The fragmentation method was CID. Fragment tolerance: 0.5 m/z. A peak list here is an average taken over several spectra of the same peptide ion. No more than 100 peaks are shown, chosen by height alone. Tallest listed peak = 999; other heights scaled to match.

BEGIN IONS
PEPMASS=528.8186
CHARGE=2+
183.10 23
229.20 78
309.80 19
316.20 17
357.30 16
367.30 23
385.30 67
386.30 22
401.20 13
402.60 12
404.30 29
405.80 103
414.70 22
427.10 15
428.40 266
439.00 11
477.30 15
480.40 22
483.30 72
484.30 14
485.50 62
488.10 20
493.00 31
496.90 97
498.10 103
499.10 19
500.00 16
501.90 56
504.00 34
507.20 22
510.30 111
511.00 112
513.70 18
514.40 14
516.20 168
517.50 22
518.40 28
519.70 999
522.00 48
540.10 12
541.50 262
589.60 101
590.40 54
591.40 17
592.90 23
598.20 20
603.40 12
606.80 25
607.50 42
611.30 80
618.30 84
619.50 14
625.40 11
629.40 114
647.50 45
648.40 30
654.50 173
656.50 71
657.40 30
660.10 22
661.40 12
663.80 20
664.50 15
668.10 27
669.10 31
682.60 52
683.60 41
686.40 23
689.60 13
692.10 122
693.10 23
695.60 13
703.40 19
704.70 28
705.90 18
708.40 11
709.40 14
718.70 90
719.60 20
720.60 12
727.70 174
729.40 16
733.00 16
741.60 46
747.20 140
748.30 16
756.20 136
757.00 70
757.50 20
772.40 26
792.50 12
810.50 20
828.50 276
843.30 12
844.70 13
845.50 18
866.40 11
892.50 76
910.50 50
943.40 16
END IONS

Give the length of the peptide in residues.
Length: 10 residues.

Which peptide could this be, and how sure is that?
LDSSLLPAIK
Confidence in the match: confident, 99%

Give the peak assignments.
519.70	p-H2O++
828.50	y8
428.40	y4
541.50	y5
654.50	y6
516.20	b5
629.40	b6
405.80	y8-H2O++
498.10	b5-H2O
611.30	b6-H2O
229.20	b2
892.50	b9-H2O
385.30	b4-H2O
910.50	b9
741.60	y7
386.30	b4-H2O isotope
499.10	b5-H2O isotope